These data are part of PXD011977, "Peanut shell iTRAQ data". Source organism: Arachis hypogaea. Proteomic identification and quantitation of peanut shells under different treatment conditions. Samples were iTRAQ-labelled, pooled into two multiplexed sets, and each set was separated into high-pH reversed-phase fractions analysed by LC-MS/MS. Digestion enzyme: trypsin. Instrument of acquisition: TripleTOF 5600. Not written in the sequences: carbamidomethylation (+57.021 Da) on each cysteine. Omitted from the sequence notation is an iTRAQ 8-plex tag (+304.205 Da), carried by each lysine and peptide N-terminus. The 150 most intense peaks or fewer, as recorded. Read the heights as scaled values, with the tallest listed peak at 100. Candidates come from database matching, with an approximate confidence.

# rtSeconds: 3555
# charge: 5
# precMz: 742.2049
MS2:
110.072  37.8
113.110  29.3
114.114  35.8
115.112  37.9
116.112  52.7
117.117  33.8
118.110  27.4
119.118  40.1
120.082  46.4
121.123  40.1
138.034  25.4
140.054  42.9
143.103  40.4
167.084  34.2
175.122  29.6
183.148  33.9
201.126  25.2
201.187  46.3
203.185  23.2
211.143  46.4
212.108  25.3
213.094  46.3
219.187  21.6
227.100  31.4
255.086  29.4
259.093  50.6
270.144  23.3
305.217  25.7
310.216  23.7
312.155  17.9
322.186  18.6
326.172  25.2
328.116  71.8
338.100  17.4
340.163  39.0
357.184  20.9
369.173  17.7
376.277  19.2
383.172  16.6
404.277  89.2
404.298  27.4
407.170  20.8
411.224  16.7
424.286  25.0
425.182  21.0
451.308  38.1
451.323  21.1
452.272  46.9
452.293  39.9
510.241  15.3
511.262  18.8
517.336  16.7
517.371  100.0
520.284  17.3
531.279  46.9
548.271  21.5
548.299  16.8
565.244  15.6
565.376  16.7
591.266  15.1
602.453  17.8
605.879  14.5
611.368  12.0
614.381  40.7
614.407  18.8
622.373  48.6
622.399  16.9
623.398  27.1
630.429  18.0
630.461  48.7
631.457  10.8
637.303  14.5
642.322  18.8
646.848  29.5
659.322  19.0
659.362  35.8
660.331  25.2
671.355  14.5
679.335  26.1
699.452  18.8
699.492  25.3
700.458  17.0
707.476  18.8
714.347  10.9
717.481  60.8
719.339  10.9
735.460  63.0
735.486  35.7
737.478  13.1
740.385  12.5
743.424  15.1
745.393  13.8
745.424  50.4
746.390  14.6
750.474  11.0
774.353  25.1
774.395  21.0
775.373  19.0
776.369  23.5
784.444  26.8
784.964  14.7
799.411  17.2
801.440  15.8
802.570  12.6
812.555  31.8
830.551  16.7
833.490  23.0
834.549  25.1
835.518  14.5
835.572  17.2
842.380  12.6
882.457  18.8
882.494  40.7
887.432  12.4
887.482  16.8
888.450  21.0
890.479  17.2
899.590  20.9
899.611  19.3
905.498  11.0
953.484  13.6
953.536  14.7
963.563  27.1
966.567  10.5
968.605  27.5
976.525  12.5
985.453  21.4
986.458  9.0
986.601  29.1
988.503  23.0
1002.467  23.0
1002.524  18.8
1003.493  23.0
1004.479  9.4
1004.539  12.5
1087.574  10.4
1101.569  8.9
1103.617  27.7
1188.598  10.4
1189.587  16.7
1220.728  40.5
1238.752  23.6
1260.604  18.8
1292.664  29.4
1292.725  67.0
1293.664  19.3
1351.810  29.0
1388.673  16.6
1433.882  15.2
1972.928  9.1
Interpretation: VLLSICSLLTDPNPDDPLM[+15.9949]PEIAHMYK
Estimated confidence: 90%
Modifications: oxidation on M19 | Elemental formula: C151[13C]14H268N38[15N]2O49S3 | Calculated mass: 3705.9281 Da | Matched intensity: 23% | Residues the ladder does not order: I5-M19, P20-I22
Marked peaks:
110.072,imm. H
113.110,reporter
114.114,reporter
115.112,reporter
116.112,reporter
117.117,reporter
118.110,reporter
119.118,reporter
404.277,b1
451.323,y1
517.371,b2
602.453,a3
614.381,y2
630.461,b3
646.848,y8++
717.481,b4
745.424,y3
812.555,b5-H2O
882.494,y4
953.536,y5
1292.725,y8